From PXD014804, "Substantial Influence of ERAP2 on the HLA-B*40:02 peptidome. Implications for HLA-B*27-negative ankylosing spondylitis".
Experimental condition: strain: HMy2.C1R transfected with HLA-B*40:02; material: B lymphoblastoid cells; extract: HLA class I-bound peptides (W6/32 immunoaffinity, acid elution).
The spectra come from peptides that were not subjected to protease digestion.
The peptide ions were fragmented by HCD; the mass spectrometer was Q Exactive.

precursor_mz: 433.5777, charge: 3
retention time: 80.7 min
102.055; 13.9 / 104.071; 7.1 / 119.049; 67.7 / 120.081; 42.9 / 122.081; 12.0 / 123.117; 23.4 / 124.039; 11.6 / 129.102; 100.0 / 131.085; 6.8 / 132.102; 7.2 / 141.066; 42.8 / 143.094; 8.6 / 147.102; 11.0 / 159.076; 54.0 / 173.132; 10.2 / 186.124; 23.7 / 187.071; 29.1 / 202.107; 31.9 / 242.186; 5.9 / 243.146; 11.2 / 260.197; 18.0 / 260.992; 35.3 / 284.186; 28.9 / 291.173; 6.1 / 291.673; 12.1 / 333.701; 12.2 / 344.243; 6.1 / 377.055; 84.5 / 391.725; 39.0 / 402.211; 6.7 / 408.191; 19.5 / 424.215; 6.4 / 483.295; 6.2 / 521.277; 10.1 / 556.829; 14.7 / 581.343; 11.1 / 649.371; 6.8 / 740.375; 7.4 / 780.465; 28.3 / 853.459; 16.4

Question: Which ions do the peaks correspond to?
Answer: 132.102: y1 +L, 260.197: y2 +K, 780.465: y6, 483.295: y8++ +GK, 556.829: y9++ +F, 187.071: b2 +GE, 242.186: y2-H2O, 159.076: a2, 408.191: internal-PYF, 521.277: internal-PYFI, 649.371: internal-PYFIK, 102.055: immonium E, 120.081: immonium F

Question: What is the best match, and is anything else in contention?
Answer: GEFGKPYFIKL, 0.99

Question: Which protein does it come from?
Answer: Uracil-DNA glycosylase (UNG, P13051), residues 104 to 114.